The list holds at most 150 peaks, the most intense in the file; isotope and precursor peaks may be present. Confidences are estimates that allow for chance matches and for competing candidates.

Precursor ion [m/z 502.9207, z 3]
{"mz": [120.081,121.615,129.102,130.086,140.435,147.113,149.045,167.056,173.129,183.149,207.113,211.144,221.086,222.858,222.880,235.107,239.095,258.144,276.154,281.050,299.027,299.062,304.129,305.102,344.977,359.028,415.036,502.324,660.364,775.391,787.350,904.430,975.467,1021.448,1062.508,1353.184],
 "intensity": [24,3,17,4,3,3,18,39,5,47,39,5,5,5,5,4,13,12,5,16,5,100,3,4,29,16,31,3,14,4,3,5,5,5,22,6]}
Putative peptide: PISFSAEDIRDEK
Conf.: 99%
Precursor error: +2.7 ppm; Intensity explained: 32%; Backbone bonds with an ion: 8 of 12; Organism: Sordaria macrospora
Assigned peaks: 147.113 = y1+, 276.154 = y2+, 660.364 = y5+, 775.391 = y6+, 904.430 = y7+, 975.467 = y8+, 1062.508 = y9+, 211.144 = b2+, 129.102 = y1-H2O+, 130.086 = y1-NH3+, 258.144 = y2-H2O+, 183.149 = a2+, 120.081 = imm. F

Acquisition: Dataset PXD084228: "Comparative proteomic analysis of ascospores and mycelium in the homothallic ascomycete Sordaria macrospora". Sample from Sordaria macrospora. Sample details: genotype: wild type; medium: SWG medium. Enzymatic digestion was performed using trypsin. Instrument: Q Exactive HF, HCD.